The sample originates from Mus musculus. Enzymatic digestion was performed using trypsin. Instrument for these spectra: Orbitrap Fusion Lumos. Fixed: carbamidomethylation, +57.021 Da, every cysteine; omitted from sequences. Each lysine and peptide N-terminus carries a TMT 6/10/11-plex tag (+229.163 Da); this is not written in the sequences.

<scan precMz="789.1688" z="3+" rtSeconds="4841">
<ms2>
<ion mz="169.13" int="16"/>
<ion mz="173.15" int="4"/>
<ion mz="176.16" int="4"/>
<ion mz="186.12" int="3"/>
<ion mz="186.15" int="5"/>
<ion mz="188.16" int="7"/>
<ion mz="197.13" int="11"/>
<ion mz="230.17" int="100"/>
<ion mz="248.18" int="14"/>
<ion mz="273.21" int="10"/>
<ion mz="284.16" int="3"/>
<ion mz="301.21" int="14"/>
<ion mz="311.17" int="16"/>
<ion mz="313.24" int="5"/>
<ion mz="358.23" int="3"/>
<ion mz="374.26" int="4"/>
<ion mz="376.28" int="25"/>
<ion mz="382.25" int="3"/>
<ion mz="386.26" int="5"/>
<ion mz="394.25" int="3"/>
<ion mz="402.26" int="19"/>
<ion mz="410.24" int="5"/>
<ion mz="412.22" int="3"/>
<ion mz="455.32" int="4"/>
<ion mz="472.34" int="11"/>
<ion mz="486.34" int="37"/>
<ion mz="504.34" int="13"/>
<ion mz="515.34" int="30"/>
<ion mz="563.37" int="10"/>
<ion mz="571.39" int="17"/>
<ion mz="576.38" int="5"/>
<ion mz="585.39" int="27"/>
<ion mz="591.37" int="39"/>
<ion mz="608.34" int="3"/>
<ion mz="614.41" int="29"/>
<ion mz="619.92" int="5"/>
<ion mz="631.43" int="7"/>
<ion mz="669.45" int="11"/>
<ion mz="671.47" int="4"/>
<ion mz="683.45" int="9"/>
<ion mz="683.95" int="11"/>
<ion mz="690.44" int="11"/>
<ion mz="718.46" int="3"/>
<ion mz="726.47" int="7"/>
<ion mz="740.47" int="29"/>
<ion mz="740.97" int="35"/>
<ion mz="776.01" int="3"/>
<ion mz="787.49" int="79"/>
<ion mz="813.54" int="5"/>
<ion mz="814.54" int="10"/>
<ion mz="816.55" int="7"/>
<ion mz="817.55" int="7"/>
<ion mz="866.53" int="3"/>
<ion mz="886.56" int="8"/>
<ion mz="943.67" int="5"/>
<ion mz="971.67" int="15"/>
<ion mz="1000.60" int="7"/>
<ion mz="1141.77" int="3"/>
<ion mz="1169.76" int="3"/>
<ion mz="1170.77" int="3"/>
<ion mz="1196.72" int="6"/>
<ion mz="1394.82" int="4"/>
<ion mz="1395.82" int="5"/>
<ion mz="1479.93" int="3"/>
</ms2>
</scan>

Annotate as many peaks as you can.
169.13 -> int(PV-CO); 197.13 -> int(PV); 230.17 -> intact tag; 273.21 -> a1; 284.16 -> int(PVS); 301.21 -> b1; 311.17 -> int(PVN); 374.26 -> a2; 376.28 -> y1; 394.25 -> y5++; 402.26 -> b2; 410.24 -> int(PVNV); 412.22 -> int(TPVN); 455.32 -> int(KP); 486.34 -> b5++; 504.34 -> y2; 515.34 -> b3; 576.38 -> b7-H2O++; 585.39 -> b7++; 591.37 -> y3; 608.34 -> int(PTPVNV); 614.41 -> b4; 671.47 -> int(TLVK); 683.45 -> b9++; 683.95 -> b9++ isotope; 690.44 -> y4; 740.47 -> b10++; 740.97 -> b10++ isotope; 787.49 -> y5; 886.56 -> y6; 943.67 -> a5; 971.67 -> b5; 1000.60 -> y7; 1141.77 -> a7; 1169.76 -> b7; 1170.77 -> b7 isotope; 1196.72 -> y9; 1394.82 -> y11; 1395.82 -> y11 isotope; 1479.93 -> b10

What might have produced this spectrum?
ATLVKPTPVNVPVSQK, 0.99

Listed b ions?
b1, b2, b3, b4, b5, b7, b9 and b10.

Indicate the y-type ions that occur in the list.
y1, y2, y3, y4, y5, y6, y7, y9 and y11.